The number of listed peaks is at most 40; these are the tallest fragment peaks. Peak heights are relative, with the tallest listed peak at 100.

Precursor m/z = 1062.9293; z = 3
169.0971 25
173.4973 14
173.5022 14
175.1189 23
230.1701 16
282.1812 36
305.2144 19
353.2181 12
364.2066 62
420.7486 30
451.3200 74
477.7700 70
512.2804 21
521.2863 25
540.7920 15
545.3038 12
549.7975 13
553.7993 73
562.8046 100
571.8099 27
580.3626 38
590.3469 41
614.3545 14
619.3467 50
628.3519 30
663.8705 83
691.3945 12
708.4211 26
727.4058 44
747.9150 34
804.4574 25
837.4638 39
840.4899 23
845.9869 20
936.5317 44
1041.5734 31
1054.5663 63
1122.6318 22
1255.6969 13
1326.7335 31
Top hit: (tmtpro)-AVDHINSTIAPALISSGLSVVEQEK(tmtpro) (confidence 99%)
Mods: a TMTpro tag on the N-terminus and a TMTpro tag on K25
Calculated monoisotopic mass: 3185.7793 Da
Error: -4.1 ppm
Matched intensity: 80%
Bonds covered: 16 of 24
Protein: Gamma-enolase (Eno2, P07323)
Protein positions: 65-89
Organism: Rattus norvegicus
Neutral mass: 3185.766 Da
Ions assigned: [(451.3200, "y(1)+"), (580.3626, "y(2)+"), (708.4211, "y(3)+"), (837.4638, "y(4)+"), (936.5317, "y(5)+"), (1122.6318, "y(7)+"), (590.3469, "b(3)+"), (727.4058, "b(4)+"), (364.2066, "b(4)++"), (840.4899, "b(5)+"), (420.7486, "b(5)++"), (477.7700, "b(6)++"), (1041.5734, "b(7)+"), (521.2863, "b(7)++"), (571.8099, "b(8)++"), (1255.6969, "b(9)+"), (628.3519, "b(9)++"), (1326.7335, "b(10)+"), (663.8705, "b(10)++"), (747.9150, "b(12)++"), (804.4574, "b(13)++"), (691.3945, "y(3)-NH3+"), (512.2804, "b(7)-H2O++"), (562.8046, "b(8)-H2O++"), (619.3467, "b(9)-H2O++"), (169.0971, "int. AP"), (282.1812, "int. IAP"), (353.2181, "int. IAPA"), (305.2144, "cleaved tag")]

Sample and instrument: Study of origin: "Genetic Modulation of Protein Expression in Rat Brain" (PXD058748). Sampled organism(s): Rattus norvegicus. Sample details: material: whole brain. The protein sample was treated with trypsin for digestion. The instrument in this experiment was Orbitrap Fusion; ions were fragmented by HCD.